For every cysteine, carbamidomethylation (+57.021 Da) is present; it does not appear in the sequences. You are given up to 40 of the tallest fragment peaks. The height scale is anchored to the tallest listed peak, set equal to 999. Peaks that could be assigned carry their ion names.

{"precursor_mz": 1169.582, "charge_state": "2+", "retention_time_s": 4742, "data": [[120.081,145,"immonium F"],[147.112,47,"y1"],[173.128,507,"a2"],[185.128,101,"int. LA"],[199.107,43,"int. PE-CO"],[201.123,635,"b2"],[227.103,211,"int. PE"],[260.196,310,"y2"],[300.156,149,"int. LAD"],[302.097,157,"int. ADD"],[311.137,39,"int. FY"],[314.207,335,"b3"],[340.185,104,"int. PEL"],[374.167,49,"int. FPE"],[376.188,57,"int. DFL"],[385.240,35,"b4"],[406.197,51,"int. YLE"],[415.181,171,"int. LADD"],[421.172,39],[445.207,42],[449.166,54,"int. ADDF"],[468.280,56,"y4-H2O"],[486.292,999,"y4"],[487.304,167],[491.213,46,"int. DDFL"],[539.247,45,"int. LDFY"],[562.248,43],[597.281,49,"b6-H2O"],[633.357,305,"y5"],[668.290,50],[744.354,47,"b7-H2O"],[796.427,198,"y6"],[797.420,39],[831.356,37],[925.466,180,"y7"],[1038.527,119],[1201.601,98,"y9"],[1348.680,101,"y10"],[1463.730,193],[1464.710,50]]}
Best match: SILADDFLDFYLEYFPELK
Confidence: 0.99
PTMs: none; Theoretical neutral mass: 2337.1457 Da; Explained intensity: 87%; Bonds covered: 11 of 18; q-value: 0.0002; Protein: Aminopeptidase B (RNPEP, Q9H4A4); Species: Homo sapiens; Residues the ladder does not order: S1-I2, D5-D9, Y11-L12, P16-E17

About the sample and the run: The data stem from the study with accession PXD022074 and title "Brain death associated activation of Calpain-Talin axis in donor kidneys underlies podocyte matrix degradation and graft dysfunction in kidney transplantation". The origin of the sample is Homo sapiens. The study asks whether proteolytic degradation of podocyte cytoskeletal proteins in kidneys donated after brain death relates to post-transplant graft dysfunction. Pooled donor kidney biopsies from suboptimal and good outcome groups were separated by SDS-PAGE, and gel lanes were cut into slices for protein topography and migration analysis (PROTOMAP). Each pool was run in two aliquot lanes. Recorded for this sample: run type: fraction series; material: kidney cortex biopsy, pooled; fraction: gel slice 11. The peptides result from digestion with trypsin. Mass spectrometer used: Q Exactive HF.